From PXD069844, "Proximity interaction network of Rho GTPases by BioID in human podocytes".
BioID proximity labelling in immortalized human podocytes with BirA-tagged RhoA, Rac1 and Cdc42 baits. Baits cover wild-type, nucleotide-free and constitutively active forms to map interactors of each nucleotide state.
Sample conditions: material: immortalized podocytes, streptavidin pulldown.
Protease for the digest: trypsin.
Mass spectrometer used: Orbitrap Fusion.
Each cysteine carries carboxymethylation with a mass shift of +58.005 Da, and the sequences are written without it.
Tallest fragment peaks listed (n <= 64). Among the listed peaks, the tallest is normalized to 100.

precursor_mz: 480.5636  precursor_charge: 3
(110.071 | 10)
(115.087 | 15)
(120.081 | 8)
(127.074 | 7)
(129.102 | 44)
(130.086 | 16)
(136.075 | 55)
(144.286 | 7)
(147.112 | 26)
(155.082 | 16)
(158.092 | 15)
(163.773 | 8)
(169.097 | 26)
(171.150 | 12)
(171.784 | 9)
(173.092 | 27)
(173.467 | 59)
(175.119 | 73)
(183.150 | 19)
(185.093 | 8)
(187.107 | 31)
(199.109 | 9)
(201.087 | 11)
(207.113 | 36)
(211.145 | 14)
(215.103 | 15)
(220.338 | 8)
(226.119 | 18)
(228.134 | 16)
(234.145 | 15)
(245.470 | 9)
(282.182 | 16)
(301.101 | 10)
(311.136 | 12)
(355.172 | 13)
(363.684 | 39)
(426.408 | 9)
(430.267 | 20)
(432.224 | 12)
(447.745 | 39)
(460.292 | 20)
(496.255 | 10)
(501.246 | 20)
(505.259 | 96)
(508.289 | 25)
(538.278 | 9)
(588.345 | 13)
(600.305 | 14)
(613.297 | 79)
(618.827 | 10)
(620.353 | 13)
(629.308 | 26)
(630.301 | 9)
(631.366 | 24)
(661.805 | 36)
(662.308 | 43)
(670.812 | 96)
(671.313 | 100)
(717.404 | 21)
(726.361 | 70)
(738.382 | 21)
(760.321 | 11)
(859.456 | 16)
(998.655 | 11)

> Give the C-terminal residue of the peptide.
Arginine, written R.

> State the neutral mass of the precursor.
1438.669 Da = 3 × (m/z − 1.00728).

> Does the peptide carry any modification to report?
No, none to report.

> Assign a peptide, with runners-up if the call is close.
  VDTDDRTEGYLR [almost certain]

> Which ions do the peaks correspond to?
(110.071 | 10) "?"
(115.087 | 15) "?"
(120.081 | 8) "?"
(127.074 | 7) "?"
(129.102 | 44) "?"
(130.086 | 16) "?"
(136.075 | 55) "imm(Y)"
(144.286 | 7) "?"
(147.112 | 26) "?"
(155.082 | 16) "?"
(158.092 | 15) "y1-NH3"
(163.773 | 8) "?"
(169.097 | 26) "?"
(171.150 | 12) "?"
(171.784 | 9) "?"
(173.092 | 27) "?"
(173.467 | 59) "?"
(175.119 | 73) "y1"
(183.150 | 19) "?"
(185.093 | 8) "?"
(187.107 | 31) "a2"
(199.109 | 9) "?"
(201.087 | 11) "?"
(207.113 | 36) "?"
(211.145 | 14) "?"
(215.103 | 15) "b2"
(220.338 | 8) "?"
(226.119 | 18) "?"
(228.134 | 16) "?"
(234.145 | 15) "?"
(245.470 | 9) "?"
(282.182 | 16) "?"
(301.101 | 10) "?"
(311.136 | 12) "?"
(355.172 | 13) "?"
(363.684 | 39) "?"
(426.408 | 9) "?"
(430.267 | 20) "?"
(432.224 | 12) "?"
(447.745 | 39) "y7++"
(460.292 | 20) "?"
(496.255 | 10) "y8-H2O++"
(501.246 | 20) "?"
(505.259 | 96) "y8++"
(508.289 | 25) "y4"
(538.278 | 9) "?"
(588.345 | 13) "?"
(600.305 | 14) "?"
(613.297 | 79) "y10++"
(618.827 | 10) "?"
(620.353 | 13) "?"
(629.308 | 26) "?"
(630.301 | 9) "?"
(631.366 | 24) "?"
(661.805 | 36) "y11-H2O++"
(662.308 | 43) "y11-H2O++ iso1"
(670.812 | 96) "y11++"
(671.313 | 100) "y11++ iso1"
(717.404 | 21) "?"
(726.361 | 70) "?"
(738.382 | 21) "y6"
(760.321 | 11) "?"
(859.456 | 16) "?"
(998.655 | 11) "?"

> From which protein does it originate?
Zinc transporter ZIP6 (SLC39A6, Q13433), residues 484 to 495.

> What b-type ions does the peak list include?
b2.

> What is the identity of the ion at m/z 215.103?
m/z 215.103: b2, the first 2 residues (VD), charge 1+.